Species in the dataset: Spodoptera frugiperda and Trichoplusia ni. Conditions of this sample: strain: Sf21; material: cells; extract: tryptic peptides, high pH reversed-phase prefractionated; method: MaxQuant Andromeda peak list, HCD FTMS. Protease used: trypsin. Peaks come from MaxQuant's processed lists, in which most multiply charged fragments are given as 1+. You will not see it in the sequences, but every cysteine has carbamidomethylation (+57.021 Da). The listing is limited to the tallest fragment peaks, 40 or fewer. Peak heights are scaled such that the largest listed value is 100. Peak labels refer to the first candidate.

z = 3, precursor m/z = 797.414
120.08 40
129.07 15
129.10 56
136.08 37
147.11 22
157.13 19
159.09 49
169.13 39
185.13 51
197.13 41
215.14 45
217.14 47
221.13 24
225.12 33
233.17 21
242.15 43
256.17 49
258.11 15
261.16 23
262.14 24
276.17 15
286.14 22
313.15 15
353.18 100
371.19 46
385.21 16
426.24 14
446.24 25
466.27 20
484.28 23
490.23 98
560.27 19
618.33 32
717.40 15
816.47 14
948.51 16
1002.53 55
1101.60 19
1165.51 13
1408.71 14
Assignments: {"147.11": "y1", "262.14": "y2", "490.23": "y4", "618.33": "y5", "717.40": "y6", "816.47": "y7", "1002.53": "y9", "1101.60": "y10", "1408.71": "y13", "371.19": "b3", "484.28": "b4", "129.10": "y1-H2O", "225.12": "b2-H2O", "353.18": "b3-H2O", "466.27": "b4-H2O", "215.14": "a2", "242.15": "int. LQ", "258.11": "int. QE", "286.14": "int. VGE", "385.21": "int. VGEV", "136.08": "Y immonium"}
Best match: ELQLLQEQGSYVGEVVKPMDK
ID confidence: secure, 99%
Mods: none
Chemical formula: C105H172N26O35S
Theoretical neutral mass: 2389.2199 Da
Bonds covered: 11 of 20
Observed mass: 2389.220 Da
Peptide ends: one end was not made by the enzyme
Order taken from the database: E1-Q3, L5-Q8, G9-Y11, G13-E14, P18-M19